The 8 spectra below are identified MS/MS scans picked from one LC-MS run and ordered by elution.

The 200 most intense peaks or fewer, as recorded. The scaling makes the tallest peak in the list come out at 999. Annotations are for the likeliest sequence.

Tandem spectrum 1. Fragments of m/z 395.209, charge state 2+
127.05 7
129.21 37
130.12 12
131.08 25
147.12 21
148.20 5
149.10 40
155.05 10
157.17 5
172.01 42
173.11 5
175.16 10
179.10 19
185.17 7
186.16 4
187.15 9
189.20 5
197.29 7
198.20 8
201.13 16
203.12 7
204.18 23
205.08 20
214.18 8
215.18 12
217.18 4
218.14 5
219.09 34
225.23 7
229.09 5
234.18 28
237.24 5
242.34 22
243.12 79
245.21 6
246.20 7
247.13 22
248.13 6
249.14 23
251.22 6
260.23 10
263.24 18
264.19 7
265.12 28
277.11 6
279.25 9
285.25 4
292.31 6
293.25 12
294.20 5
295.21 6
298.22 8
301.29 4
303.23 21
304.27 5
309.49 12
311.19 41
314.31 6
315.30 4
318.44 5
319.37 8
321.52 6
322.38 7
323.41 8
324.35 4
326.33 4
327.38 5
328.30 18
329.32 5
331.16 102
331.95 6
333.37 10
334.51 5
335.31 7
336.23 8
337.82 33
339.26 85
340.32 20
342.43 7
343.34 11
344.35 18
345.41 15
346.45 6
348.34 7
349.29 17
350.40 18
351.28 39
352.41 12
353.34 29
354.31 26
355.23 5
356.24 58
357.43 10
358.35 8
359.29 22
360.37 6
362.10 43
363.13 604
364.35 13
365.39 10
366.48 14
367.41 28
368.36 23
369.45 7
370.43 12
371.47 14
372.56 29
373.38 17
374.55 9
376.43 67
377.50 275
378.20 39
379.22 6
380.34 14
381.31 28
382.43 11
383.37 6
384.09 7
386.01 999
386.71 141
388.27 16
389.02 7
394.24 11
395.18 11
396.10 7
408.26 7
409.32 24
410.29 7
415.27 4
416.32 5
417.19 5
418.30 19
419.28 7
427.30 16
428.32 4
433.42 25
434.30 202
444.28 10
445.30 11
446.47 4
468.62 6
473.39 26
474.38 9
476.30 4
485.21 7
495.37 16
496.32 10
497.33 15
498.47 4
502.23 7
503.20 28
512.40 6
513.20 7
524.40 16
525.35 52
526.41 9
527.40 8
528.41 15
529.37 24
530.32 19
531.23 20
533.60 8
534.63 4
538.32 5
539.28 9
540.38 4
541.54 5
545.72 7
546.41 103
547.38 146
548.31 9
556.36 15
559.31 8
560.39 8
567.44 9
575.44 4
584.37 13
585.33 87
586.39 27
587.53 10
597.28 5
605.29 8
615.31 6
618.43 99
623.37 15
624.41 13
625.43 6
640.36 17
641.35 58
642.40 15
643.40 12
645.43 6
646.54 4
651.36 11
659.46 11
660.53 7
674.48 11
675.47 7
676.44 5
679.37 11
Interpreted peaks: 147.12 -> y(1) +K, 234.18 -> y(2) +S, 363.13 -> y(3) +E, 434.30 -> y(4) +A, 547.38 -> y(5) +I, 618.43 -> y(6) +A, 243.12 -> b(3) +GNA, 356.24 -> b(4) +I, 129.21 -> y(1)-H2O, 529.37 -> y(5)-H2O, 339.26 -> b(4)-NH3, 409.32 -> b(5)-H2O, 386.01 -> p-H2O 2+, 357.43 -> b(4) 13C, 410.29 -> b(5)-H2O 13C, 548.31 -> y(5) 13C
What it could be: {"GNAIAESK": "almost certain"}
Mods: none | Chemical formula: C32H56N10O13

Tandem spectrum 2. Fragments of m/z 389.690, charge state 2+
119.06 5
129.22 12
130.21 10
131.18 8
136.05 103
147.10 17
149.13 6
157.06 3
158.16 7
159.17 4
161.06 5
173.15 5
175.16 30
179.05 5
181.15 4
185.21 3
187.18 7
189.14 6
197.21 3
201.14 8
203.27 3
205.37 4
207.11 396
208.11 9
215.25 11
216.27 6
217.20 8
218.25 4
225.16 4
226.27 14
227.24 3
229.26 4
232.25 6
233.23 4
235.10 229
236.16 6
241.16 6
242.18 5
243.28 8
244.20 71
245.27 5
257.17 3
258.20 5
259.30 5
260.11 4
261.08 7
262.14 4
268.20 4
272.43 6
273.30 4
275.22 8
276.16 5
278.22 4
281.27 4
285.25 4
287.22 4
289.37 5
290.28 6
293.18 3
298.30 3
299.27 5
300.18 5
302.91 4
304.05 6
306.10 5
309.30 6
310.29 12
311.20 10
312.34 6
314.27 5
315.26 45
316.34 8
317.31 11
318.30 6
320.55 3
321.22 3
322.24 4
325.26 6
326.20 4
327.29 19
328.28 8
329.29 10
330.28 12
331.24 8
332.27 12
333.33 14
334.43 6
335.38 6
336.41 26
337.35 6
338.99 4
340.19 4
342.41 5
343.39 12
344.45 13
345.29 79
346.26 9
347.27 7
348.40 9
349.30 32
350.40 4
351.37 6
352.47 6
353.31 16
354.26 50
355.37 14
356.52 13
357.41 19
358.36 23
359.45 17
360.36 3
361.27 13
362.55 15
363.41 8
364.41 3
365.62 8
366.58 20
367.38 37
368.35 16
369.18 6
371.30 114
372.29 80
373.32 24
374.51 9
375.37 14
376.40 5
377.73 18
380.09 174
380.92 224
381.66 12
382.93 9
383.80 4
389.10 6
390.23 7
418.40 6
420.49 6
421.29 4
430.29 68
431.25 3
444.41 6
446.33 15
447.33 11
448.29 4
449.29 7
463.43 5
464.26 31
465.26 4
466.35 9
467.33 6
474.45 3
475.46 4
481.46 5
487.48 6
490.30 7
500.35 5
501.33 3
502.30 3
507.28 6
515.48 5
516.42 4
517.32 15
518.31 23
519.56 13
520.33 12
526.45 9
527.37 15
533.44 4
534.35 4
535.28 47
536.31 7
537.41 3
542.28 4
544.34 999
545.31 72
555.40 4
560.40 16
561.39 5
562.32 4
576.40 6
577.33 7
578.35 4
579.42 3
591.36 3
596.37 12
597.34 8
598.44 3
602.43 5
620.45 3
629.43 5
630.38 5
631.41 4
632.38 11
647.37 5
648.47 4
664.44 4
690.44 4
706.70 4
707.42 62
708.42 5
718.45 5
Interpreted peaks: 244.20 -> y(2) +PK, 315.26 -> y(3) +A, 430.29 -> y(4) +D, 544.34 -> y(5) +N, 707.42 -> y(6) +Y, 354.26 -> y(6) 2+, 235.10 -> b(2) +AY, 349.30 -> b(3) +N, 464.26 -> b(4) +D, 535.28 -> b(5) +A, 345.29 -> y(6)-H2O 2+, 518.31 -> b(5)-NH3, 207.11 -> a(2), 380.92 -> p-H2O 2+, 136.05 -> immonium Y, 350.40 -> b(3) 13C, 431.25 -> y(4) 13C, 465.26 -> b(4) 13C, 536.31 -> b(5) 13C, 545.31 -> y(5) 13C, 708.42 -> y(6) 13C
What it could be: {"AYNDAPK": "almost certain"}
Mods: none | Chemical formula: C34H51N9O12

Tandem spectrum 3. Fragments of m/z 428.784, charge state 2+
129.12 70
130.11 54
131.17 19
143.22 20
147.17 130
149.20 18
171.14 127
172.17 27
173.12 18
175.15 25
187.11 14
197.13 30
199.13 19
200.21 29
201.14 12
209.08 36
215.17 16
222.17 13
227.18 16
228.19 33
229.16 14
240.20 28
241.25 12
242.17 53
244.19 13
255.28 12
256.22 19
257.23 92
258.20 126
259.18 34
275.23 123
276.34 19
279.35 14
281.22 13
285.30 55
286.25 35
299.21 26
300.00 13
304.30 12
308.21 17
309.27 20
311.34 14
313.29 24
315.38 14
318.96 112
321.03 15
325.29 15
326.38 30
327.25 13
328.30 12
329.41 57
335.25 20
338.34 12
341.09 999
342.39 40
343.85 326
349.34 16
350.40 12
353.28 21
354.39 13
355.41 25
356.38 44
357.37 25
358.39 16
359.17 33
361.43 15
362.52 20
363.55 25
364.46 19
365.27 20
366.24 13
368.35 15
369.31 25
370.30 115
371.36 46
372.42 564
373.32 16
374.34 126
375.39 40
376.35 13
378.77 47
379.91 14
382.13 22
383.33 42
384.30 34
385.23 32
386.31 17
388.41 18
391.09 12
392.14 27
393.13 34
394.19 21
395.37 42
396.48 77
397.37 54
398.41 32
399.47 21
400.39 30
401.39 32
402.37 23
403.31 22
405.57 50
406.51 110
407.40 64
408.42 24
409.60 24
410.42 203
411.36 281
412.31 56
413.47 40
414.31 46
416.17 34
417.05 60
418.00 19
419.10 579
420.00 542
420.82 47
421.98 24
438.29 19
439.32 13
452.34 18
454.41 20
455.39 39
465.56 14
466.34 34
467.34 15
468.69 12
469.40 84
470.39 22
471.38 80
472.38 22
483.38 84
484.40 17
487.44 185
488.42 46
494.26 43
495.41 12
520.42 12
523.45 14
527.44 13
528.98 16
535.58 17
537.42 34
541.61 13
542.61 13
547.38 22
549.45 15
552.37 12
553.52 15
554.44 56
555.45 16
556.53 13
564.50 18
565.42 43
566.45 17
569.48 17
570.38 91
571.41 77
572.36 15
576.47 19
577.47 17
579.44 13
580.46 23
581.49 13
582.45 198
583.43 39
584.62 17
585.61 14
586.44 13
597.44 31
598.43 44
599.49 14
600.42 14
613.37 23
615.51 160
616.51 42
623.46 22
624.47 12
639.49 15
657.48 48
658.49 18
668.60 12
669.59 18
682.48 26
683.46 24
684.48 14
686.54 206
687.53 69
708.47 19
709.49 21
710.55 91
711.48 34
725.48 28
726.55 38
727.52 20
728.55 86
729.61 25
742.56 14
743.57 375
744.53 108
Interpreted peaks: 147.17 -> y(1) +K, 275.23 -> y(2) +K, 374.34 -> y(3) +V, 487.44 -> y(4) +I, 615.51 -> y(5) +Q, 686.54 -> y(6) +A, 343.85 -> y(6) 2+, 743.57 -> y(7) +G, 372.42 -> y(7) 2+, 171.14 -> b(2) +LG, 242.17 -> b(3) +A, 370.30 -> b(4) +Q, 483.38 -> b(5) +I, 582.45 -> b(6) +V, 710.55 -> b(7) +K, 257.23 -> y(2)-H2O, 258.20 -> y(2)-NH3, 469.40 -> y(4)-H2O, 353.28 -> b(4)-NH3, 466.34 -> b(5)-NH3, 565.42 -> b(6)-NH3, 143.22 -> a(2), 375.39 -> y(3) 13C, 484.40 -> b(5) 13C, 488.42 -> y(4) 13C, 566.45 -> b(6)-NH3 13C, 583.43 -> b(6) 13C, 616.51 -> y(5) 13C, 687.53 -> y(6) 13C, 711.48 -> b(7) 13C, 744.53 -> y(7) 13C
What it could be: {"LGAQIVKK": "almost certain"}
Mods: none | Chemical formula: C39H73N11O10

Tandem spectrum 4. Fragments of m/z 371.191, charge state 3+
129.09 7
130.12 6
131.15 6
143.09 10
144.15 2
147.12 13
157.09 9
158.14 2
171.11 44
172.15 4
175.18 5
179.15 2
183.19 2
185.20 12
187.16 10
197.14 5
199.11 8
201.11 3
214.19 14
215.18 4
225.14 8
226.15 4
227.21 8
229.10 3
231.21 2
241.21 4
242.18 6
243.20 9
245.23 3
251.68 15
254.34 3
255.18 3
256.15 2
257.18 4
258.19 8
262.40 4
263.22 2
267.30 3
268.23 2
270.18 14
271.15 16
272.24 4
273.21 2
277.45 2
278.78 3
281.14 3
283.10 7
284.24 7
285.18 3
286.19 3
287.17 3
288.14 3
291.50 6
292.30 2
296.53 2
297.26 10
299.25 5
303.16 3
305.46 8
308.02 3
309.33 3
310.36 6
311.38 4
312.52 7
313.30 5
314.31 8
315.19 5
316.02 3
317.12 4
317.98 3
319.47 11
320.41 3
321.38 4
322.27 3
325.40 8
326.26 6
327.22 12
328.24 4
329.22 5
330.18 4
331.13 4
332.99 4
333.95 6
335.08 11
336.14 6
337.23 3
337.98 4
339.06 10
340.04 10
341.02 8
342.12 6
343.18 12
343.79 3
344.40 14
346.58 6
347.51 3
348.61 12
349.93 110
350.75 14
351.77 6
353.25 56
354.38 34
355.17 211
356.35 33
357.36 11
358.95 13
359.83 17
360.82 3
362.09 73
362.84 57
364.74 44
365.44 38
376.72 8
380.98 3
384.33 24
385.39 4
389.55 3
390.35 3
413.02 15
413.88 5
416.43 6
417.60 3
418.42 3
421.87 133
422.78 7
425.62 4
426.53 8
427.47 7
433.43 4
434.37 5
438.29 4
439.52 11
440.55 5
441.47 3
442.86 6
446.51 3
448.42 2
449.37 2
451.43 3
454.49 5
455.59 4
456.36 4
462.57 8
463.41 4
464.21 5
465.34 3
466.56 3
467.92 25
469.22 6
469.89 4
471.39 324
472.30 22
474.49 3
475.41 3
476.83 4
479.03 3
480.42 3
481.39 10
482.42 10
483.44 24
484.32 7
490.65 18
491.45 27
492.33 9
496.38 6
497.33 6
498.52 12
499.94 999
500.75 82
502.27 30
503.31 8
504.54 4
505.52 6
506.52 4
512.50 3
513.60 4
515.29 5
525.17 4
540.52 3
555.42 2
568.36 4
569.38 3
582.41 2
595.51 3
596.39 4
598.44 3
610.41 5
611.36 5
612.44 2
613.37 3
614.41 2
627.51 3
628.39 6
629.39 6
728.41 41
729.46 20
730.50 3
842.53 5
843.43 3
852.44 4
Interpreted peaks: 355.17 -> y(3) +AHK, 502.27 -> y(4) +M[Oxidation], 728.41 -> y(6) +PE, 364.74 -> y(6) 2+, 421.87 -> y(7) 2+ +N, 471.39 -> y(8) 2+ +V, 499.94 -> y(9) 2+ +G, 171.11 -> b(2) +LG, 384.33 -> b(4) +VN, 483.44 -> b(9) 2+, 356.35 -> y(3) 13C, 385.39 -> b(4) 13C, 503.31 -> y(4) 13C, 729.46 -> y(6) 13C
What it could be: {"LGVNPEM[Oxidation]AHK": "almost certain"}
Mods: oxidation on M7 | Chemical formula: C47H78N14O15S

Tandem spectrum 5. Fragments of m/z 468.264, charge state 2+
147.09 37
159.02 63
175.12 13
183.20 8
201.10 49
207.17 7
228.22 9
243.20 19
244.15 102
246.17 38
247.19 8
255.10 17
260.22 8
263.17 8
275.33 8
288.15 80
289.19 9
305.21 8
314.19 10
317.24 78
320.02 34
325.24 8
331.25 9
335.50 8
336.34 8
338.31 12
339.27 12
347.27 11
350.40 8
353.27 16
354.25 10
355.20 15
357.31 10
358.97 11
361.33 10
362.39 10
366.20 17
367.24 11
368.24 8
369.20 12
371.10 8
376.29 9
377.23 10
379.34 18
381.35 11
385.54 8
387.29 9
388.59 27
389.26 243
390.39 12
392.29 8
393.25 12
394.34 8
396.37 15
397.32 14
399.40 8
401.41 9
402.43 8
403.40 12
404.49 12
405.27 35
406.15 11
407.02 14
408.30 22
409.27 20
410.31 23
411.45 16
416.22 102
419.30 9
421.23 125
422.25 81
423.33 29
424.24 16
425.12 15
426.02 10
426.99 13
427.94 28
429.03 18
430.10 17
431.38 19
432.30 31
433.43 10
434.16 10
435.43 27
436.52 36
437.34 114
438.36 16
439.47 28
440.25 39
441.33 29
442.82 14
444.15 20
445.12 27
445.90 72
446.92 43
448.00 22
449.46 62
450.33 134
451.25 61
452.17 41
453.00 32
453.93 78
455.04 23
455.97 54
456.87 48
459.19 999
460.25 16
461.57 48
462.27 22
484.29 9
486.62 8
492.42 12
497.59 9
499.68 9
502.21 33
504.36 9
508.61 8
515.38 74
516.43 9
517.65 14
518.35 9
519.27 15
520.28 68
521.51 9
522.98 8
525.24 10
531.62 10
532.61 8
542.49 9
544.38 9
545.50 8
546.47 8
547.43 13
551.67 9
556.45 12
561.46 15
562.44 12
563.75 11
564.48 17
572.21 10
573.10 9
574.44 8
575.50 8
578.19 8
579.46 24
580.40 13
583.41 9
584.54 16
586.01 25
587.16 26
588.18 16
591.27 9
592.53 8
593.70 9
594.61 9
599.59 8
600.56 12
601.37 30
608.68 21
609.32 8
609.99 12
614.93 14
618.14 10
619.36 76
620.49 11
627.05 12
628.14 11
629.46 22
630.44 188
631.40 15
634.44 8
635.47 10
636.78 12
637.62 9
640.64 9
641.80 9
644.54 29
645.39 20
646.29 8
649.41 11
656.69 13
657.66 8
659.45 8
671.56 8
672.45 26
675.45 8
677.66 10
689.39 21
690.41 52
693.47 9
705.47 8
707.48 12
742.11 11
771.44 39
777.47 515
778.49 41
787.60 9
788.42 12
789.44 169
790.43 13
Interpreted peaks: 147.09 -> y(1) +K, 246.17 -> y(2) +V, 317.24 -> y(3) +A, 416.22 -> y(4) +V, 515.38 -> y(5) +V, 630.44 -> y(6) +D, 777.47 -> y(7) +F, 389.26 -> y(7) 2+, 159.02 -> b(2) +GT, 421.23 -> b(4) +FD, 520.28 -> b(5) +V, 619.36 -> b(6) +V, 690.41 -> b(7) +A, 789.44 -> b(8) +V, 288.15 -> b(3)-H2O, 502.21 -> b(5)-H2O, 601.37 -> b(6)-H2O, 672.45 -> b(7)-H2O, 771.44 -> b(8)-H2O, 459.19 -> p-H2O 2+, 516.43 -> y(5) 13C, 620.49 -> b(6) 13C, 631.40 -> y(6) 13C, 778.49 -> y(7) 13C, 790.43 -> b(8) 13C
What it could be: {"GTFDVVAVK": "almost certain"}
Mods: none | Chemical formula: C43H70N10O13

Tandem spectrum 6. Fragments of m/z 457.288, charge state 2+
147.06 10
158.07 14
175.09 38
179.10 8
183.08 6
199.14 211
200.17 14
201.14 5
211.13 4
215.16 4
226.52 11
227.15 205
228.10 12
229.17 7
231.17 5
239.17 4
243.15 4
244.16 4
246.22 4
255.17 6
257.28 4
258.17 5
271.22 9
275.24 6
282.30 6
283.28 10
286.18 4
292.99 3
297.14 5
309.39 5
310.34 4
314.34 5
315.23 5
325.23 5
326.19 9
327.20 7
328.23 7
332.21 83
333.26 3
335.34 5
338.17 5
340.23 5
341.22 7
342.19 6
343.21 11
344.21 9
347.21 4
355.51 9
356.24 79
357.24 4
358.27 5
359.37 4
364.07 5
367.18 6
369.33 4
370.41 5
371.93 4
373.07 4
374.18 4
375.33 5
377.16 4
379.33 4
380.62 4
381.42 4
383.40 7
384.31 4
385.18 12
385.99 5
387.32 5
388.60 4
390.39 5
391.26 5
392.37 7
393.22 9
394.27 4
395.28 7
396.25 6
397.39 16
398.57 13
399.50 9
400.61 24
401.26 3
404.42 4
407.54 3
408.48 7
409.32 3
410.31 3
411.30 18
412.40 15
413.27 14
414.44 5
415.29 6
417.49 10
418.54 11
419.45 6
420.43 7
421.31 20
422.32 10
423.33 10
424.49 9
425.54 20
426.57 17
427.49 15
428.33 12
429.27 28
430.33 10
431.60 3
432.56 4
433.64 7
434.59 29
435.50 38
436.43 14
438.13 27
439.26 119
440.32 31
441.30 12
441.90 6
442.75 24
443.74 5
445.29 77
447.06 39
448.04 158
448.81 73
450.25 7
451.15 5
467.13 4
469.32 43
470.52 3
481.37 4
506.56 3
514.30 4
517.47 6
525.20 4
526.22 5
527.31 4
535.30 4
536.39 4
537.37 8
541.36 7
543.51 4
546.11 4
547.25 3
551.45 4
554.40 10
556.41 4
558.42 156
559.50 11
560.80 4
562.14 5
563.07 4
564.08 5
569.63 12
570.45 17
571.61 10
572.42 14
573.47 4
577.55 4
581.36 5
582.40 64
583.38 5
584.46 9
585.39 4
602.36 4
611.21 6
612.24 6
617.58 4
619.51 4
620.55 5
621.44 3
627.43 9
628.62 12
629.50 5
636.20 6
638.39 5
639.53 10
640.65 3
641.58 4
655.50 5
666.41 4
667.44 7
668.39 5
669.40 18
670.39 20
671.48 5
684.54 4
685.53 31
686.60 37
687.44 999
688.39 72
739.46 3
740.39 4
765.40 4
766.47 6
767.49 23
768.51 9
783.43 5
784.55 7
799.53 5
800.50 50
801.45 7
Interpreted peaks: 332.21 -> y(3) +GQK, 445.29 -> y(4) +L, 558.42 -> y(5) +I, 687.44 -> y(6) +E, 800.50 -> y(7) +I, 227.15 -> b(2) +II, 356.24 -> b(3) +E, 469.32 -> b(4) +I, 582.40 -> b(5) +L, 767.49 -> b(7) +GQ, 199.14 -> a(2), 448.04 -> p-H2O 2+, 357.24 -> b(3) 13C, 559.50 -> y(5) 13C, 583.38 -> b(5) 13C, 688.39 -> y(6) 13C, 768.51 -> b(7) 13C, 801.45 -> y(7) 13C
What it could be: {"IIEILGQK": "almost certain"}
Mods: none | Chemical formula: C42H76N10O12

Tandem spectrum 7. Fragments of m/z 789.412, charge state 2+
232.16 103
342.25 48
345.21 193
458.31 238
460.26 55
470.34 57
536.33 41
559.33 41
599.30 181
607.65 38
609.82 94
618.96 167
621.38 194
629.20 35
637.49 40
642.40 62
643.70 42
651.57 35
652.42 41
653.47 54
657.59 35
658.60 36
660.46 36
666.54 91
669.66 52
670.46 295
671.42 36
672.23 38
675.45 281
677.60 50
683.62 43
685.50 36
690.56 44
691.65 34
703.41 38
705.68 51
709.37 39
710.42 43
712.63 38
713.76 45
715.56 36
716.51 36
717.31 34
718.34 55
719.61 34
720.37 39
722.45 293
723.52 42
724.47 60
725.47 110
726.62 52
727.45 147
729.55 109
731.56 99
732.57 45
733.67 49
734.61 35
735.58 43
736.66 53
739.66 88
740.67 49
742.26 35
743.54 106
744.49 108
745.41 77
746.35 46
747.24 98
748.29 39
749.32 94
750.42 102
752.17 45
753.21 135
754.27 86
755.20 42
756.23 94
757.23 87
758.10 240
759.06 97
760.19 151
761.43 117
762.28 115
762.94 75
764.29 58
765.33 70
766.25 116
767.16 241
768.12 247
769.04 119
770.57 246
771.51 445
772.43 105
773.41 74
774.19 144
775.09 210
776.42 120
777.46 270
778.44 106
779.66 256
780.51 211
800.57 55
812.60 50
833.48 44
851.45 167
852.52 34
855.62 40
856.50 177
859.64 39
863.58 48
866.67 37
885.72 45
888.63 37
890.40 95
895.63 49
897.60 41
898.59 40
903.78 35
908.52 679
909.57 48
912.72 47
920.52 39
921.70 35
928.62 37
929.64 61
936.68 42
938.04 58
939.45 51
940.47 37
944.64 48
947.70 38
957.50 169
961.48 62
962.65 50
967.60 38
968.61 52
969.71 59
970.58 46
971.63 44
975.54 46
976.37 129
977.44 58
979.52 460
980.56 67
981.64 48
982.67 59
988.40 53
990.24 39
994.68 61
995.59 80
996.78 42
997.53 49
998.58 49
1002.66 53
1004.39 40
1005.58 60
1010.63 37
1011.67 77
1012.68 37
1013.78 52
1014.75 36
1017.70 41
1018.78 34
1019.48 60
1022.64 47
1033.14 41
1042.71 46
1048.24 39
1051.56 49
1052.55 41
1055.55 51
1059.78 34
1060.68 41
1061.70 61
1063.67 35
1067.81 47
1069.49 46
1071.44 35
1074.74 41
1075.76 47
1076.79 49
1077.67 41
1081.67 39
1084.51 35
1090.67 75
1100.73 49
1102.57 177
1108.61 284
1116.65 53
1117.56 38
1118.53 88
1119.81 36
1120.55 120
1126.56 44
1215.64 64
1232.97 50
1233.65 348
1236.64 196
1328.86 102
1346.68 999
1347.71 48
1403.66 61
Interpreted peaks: 232.16 -> y(2) +GR, 345.21 -> y(3) +I, 458.31 -> y(4) +L, 621.38 -> y(5) +Y, 722.45 -> y(6) +T, 851.45 -> y(7) +E, 908.52 -> y(8) +G, 979.52 -> y(9) +A, 1108.61 -> y(10) +E, 1236.64 -> y(11) +Q, 618.96 -> y(11) 2+, 675.45 -> y(12) 2+ +I, 342.25 -> b(3) +DII, 470.34 -> b(4) +Q, 599.30 -> b(5) +E, 670.46 -> b(6) +A, 727.45 -> b(7) +G, 856.50 -> b(8) +E, 957.50 -> b(9) +T, 1120.55 -> b(10) +Y, 1233.65 -> b(11) +L, 1346.68 -> b(12) +I, 1403.66 -> b(13) +G, 833.48 -> y(7)-H2O, 652.42 -> b(6)-H2O, 709.37 -> b(7)-H2O, 939.45 -> b(9)-H2O, 1102.57 -> b(10)-H2O, 1215.64 -> b(11)-H2O, 642.40 -> a(6), 671.42 -> b(6) 13C, 723.52 -> y(6) 13C, 852.52 -> y(7) 13C, 909.57 -> y(8) 13C, 980.56 -> y(9) 13C, 1347.71 -> b(12) 13C
What it could be: {"DIIQEAGETYLIGR": "almost certain"}
Mods: none | Chemical formula: C69H112N18O24

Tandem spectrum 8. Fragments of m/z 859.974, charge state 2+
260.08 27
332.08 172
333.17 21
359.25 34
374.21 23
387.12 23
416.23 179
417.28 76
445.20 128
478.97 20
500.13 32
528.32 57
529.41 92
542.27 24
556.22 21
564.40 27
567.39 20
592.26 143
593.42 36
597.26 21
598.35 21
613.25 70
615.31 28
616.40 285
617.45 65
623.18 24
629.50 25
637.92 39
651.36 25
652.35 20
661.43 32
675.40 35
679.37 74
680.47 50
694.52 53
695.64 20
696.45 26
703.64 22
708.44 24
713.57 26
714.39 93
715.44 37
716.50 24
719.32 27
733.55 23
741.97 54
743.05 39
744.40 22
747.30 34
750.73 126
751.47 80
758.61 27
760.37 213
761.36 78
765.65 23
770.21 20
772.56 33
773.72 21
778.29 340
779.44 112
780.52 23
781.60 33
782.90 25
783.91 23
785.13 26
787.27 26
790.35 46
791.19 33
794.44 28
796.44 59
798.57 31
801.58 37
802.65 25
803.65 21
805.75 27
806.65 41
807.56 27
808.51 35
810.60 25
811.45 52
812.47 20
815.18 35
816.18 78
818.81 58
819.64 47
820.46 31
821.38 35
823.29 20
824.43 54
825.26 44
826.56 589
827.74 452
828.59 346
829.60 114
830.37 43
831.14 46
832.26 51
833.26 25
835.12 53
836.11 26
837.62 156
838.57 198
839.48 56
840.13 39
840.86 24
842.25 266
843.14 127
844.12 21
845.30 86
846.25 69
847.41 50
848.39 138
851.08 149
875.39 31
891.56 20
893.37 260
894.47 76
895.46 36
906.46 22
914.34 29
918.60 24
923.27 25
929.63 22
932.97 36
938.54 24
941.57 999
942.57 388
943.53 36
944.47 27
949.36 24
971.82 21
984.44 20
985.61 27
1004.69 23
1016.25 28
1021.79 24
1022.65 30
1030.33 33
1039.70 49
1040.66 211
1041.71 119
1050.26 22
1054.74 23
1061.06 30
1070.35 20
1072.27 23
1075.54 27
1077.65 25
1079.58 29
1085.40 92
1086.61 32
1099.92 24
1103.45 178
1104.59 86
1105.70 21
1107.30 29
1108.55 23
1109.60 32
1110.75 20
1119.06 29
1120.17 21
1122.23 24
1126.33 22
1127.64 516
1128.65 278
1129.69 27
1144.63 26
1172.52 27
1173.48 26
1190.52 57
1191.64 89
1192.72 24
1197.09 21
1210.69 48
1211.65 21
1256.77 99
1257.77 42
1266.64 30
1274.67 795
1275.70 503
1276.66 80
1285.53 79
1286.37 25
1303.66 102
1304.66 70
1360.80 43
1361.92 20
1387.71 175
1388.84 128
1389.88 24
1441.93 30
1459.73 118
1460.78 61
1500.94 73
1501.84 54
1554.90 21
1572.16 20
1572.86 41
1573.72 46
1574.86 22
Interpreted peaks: 260.08 -> y(2) +LK, 359.25 -> y(3) +V, 416.23 -> y(4) +G, 529.41 -> y(5) +L, 616.40 -> y(6) +S, 826.56 -> y(8) +PI, 941.57 -> y(9) +D, 1040.66 -> y(10) +V, 1127.64 -> y(11) +S, 1274.67 -> y(12) +M[Oxidation], 1387.71 -> y(13) +I, 332.08 -> b(3) +AM[Oxidation]L, 445.20 -> b(4) +I, 592.26 -> b(5) +M[Oxidation], 679.37 -> b(6) +S, 778.29 -> b(7) +V, 893.37 -> b(8) +D, 1103.45 -> b(10) +PI, 1190.52 -> b(11) +S, 1303.66 -> b(12) +L, 1459.73 -> b(14) +GV, 1572.86 -> b(15) +L, 598.35 -> y(6)-H2O, 808.51 -> y(8)-H2O, 1109.60 -> y(11)-H2O, 760.37 -> b(7)-H2O, 875.39 -> b(8)-H2O, 1085.40 -> b(10)-H2O, 1172.52 -> b(11)-H2O, 851.08 -> p-H2O 2+, 593.42 -> b(5) 13C, 617.45 -> y(6) 13C, 761.36 -> b(7)-H2O 13C, 779.44 -> b(7) 13C, 894.47 -> b(8) 13C, 942.57 -> y(9) 13C, 1041.71 -> y(10) 13C, 1104.59 -> b(10) 13C, 1110.75 -> y(11)-H2O 13C, 1128.65 -> y(11) 13C, 1275.70 -> y(12) 13C, 1304.66 -> b(12) 13C, 1388.84 -> y(13) 13C, 1460.78 -> b(14) 13C, 1573.72 -> b(15) 13C
What it could be: {"AM[Oxidation]LIM[Oxidation]SVDPISLGVLK": "almost certain"}
Mods: oxidation on M2 and oxidation on M5 | Chemical formula: C76H135N17O23S2

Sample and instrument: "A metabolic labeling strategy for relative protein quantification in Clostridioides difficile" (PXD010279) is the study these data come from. The sample originates from Clostridioides difficile 630. Sample conditions: strain: 630Δerm; material: cells; extract: cytosolic protein fraction; medium: brain heart infusion (BHI) complex medium; time: early stationary phase; internal standard: 15N-labelled cells grown on 15N-CDCM. Digestion of the proteins employed trypsin. Acquisition: CID on LTQ Orbitrap Velos. Fragments were measured at unit resolution, so match them within 0.5 m/z.